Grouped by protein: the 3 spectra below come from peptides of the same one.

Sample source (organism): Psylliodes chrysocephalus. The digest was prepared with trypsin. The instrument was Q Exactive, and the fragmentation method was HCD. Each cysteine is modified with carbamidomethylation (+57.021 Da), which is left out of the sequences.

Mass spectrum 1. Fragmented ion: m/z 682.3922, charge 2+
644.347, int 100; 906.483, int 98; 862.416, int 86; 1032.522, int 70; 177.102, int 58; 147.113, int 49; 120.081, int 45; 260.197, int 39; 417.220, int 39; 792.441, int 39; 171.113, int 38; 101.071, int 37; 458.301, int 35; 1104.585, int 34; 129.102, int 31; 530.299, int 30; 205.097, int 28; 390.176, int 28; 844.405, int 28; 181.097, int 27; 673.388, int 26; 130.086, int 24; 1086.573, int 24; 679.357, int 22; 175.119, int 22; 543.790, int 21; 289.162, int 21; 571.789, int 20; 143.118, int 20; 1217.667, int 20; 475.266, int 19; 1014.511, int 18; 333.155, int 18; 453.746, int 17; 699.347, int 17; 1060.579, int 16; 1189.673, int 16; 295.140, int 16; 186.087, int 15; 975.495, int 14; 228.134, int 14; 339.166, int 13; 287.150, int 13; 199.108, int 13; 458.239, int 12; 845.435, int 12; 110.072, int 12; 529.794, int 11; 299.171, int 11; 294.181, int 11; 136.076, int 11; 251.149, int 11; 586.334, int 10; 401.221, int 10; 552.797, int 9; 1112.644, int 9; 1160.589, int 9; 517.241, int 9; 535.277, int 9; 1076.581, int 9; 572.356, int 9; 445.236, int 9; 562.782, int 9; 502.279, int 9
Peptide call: FREFVINPTIK, 99%
Peak annotations: {"y1": 147.113, "y2": 260.197, "y4": 458.301, "b5": 679.357, "b6": 792.441, "b7": 906.483, "b7++": 453.746, "b9": 1104.585, "b9++": 552.797, "b10": 1217.667, "y1-H2O": 129.102, "y1-NH3": 130.086, "b2-NH3": 287.150, "b7-NH3++": 445.236, "b9-H2O": 1086.573, "b9-H2O++": 543.790, "a10": 1189.673, "precursor-H2O++": 673.388, "imm. F": 120.081}

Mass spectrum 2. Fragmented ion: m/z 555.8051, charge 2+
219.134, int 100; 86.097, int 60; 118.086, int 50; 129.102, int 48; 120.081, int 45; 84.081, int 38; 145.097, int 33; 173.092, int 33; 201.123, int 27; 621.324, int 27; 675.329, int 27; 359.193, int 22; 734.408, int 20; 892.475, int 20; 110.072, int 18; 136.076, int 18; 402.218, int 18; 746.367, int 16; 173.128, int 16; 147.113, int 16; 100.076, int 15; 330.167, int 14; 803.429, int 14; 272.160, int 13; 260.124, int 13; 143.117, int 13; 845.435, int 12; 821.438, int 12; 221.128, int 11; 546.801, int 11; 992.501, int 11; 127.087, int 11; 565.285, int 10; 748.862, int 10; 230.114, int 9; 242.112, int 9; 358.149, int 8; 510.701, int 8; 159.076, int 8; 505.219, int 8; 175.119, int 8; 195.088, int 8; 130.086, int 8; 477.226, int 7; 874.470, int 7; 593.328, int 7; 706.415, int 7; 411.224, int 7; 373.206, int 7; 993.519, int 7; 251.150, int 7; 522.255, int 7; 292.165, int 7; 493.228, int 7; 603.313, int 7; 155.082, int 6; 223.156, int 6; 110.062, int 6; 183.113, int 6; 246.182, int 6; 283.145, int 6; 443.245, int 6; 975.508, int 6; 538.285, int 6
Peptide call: KYTEVISATV, 99%
Peak annotations: {"y1": 118.086, "y2": 219.134, "b2": 292.165, "b4": 522.255, "b5": 621.324, "b6": 734.408, "b7": 821.438, "b7++": 411.224, "b8": 892.475, "b9": 993.519, "y1-H2O": 100.076, "y2-H2O": 201.123, "y3-H2O": 272.160, "y4-H2O": 359.193, "b5-H2O": 603.313, "b7-H2O": 803.429, "b7-H2O++": 402.218, "b8-H2O": 874.470, "b9-H2O": 975.508, "a5": 593.328, "a6": 706.415, "precursor-H2O++": 546.801, "internal-AT-CO": 145.097, "internal-AT-H2O": 155.082, "internal-SA": 159.076, "internal-AT": 173.092, "internal-SAT-H2O": 242.112, "internal-SAT": 260.124, "internal-TEV": 330.167, "internal-ISAT": 373.206, "internal-YTEV": 493.228, "imm. K-NH3": 84.081, "imm. L/I": 86.097, "imm. Y": 136.076}

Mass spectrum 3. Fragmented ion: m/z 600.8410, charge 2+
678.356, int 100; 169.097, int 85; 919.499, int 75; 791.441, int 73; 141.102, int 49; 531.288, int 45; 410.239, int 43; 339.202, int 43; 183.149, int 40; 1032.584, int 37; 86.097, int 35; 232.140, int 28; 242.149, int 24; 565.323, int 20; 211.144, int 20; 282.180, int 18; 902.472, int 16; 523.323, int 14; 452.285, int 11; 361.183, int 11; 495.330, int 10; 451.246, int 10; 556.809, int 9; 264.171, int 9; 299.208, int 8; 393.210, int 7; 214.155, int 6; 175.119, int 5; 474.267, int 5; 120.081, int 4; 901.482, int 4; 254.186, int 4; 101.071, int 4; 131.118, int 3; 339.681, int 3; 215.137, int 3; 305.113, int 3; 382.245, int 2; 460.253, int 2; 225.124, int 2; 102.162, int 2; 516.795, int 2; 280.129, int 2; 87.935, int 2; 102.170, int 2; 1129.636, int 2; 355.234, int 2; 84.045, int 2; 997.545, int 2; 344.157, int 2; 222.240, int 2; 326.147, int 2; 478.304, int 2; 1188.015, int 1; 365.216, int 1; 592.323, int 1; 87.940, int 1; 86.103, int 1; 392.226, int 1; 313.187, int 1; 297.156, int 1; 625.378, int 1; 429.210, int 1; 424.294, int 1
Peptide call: APIQIFGIEGR, 99%
Peak annotations: {"y1": 175.119, "y2": 232.140, "y3": 361.183, "y4": 474.267, "y5": 531.288, "y6": 678.356, "y6++": 339.681, "y7": 791.441, "y8": 919.499, "y8++": 460.253, "y9": 1032.584, "y9++": 516.795, "y10": 1129.636, "y10++": 565.323, "b2": 169.097, "b3": 282.180, "b4": 410.239, "b5": 523.323, "y3-NH3": 344.157, "y8-H2O": 901.482, "y8-NH3": 902.472, "y8-H2O++": 451.246, "y10-NH3++": 556.809, "b3-H2O": 264.171, "b4-H2O": 392.226, "b4-NH3": 393.210, "a2": 141.102, "a3": 254.186, "a4": 382.245, "a5": 495.330, "precursor-NH3++": 592.323, "internal-PI-CO": 183.149, "internal-PI": 211.144, "internal-IQ-CO": 214.155, "internal-IQ": 242.149, "internal-PIQ": 339.202, "internal-IQI": 355.234, "internal-PIQI": 452.285, "imm. E-H2O": 84.045, "imm. L/I": 86.097, "imm. Q": 101.071, "imm. F": 120.081}

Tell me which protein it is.
Oligomycin sensitivity conferral protein (PSYICH_LOCUS4849, A0A9P0CPJ2).

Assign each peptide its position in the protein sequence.
APIQIFGIEGR (25-35), FREFVINPTIK (70-80), KYTEVISATV (200-209).

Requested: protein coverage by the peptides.
The peptides cover 32 of the 209 residues, i.e. 15%.